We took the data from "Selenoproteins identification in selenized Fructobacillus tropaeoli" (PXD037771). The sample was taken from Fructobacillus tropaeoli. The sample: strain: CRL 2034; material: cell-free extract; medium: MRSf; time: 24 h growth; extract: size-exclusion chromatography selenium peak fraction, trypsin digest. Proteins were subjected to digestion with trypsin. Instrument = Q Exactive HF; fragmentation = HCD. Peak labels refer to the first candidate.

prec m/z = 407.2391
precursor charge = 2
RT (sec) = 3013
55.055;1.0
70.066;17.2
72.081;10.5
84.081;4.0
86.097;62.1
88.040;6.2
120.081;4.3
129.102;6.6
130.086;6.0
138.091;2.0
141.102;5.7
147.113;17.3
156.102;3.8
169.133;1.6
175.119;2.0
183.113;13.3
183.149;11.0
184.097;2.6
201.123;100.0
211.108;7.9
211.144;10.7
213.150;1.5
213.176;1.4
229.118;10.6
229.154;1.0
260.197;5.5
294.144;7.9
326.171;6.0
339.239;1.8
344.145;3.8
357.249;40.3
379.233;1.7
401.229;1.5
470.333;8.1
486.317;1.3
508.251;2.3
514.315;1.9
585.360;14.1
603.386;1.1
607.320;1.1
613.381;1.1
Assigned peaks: 147.113 y1; 260.197 y2; 357.249 y3; 470.333 y4; 585.360 y5; 229.118 b2; 344.145 b3; 129.102 y1-H2O; 130.086 y1-NH3; 339.239 y3-H2O; 211.108 b2-H2O; 88.040 a1; 201.123 a2; 183.149 int(LP-CO); 211.144 int(LP); 326.171 int(DLP); 70.066 P immonium; 84.081 K-NH3 immonium; 86.097 L/I immonium
Likeliest peptide: DLDLPLK (near certain)
PTMs: none | Molecular formula: C37H64N8O12 | Calculated mass: 812.4644 Da | Mass error: -0.9 ppm | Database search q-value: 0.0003 | Protein match: Acetylornithine deacetylase/Succinyl-diaminopimelate desuccinylase or related deacylase (ArgE) (FTRO_0013150, A0A3F3H6M6) | Species: Fructobacillus tropaeoli | Observed mass: 812.464 Da